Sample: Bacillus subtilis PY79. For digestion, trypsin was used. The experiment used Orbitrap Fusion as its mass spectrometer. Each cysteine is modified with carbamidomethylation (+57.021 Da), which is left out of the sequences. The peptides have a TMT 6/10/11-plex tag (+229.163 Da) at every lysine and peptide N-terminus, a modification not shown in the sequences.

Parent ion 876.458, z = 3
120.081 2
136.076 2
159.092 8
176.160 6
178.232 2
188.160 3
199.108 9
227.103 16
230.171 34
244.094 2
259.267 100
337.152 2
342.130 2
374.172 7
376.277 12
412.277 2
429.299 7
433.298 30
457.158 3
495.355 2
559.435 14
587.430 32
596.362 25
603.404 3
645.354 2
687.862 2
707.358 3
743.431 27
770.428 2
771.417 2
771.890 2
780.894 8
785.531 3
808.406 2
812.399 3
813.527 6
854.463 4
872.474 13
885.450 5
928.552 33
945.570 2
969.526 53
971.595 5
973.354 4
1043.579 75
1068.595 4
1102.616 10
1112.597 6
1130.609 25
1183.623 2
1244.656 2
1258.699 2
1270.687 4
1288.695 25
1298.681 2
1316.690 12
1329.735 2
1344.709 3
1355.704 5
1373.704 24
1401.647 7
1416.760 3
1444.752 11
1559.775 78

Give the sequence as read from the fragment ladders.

Precursor (3+) at m/z 876.458: neutral mass 2626.352 Da.

The y-ion series, read from the C-terminus, with a start of 19.018 (water plus a proton):
y1 376.277: +357.259 = K(+229.16)
y2 433.298: +57.021 = G
y3 596.362: +163.064 = Y
y4 743.431: +147.069 = F
y5 872.474: +129.043 = E
y6 969.526: +97.052 = P
y7 1068.595: +99.069 = V
y8 1183.623: +115.028 = D
From: last y ion; to: whole peptide (MH+); difference: 1443.74 = a stretch that the mass alone does not identify

b ions, from the N-terminus, starting at a proton (1.007):
b1 587.430: +586.423 = K(+229.16) with the terminal +229.16
b3 813.527: +226.097 = maybe E + P; order not shown
b4 928.552: +115.025 = D
b5 1043.579: +115.027 = D
b6 1130.609: +87.030 = S
b7 1316.690: +186.081 = W
b8 1373.704: +57.014 = G
b9 1444.752: +71.048 = A
b10 1559.775: +115.023 = D

These singly charged ions give only part of the sequence: K[gap 226.097]DDSWGADVPEFYGK.

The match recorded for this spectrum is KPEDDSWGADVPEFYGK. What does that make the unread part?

226.097: PE, 226.095 by calculation
Its calculated mass is 2626.352 Da, and the precursor gives 2626.352.

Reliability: 0.99
Marked peaks: {"Imm-F": 120.081, "Imm-Y": 136.076, "Imm-W": 159.092, "PE-CO internal": 199.108, "PE internal": 227.103, "cleaved tag": 230.171, "GAD internal": 244.094, "PED internal": 342.130, "PEF internal": 374.172, "y1": 376.277, "y2": 433.298, "PEDD internal": 457.158, "a1": 559.435, "b1": 587.430, "y3": 596.362, "y4": 743.431, "a3": 785.531, "b3": 813.527, "y5-H2O": 854.463, "y5": 872.474, "b4": 928.552, "y6": 969.526, "b5": 1043.579, "y7": 1068.595, "a6": 1102.616, "b6-H2O": 1112.597, "b6": 1130.609, "y8": 1183.623, "a7": 1288.695, "b7-H2O": 1298.681, "b7": 1316.690, "b8-H2O": 1355.704, "b8": 1373.704, "a9": 1416.760, "b9": 1444.752, "b10": 1559.775}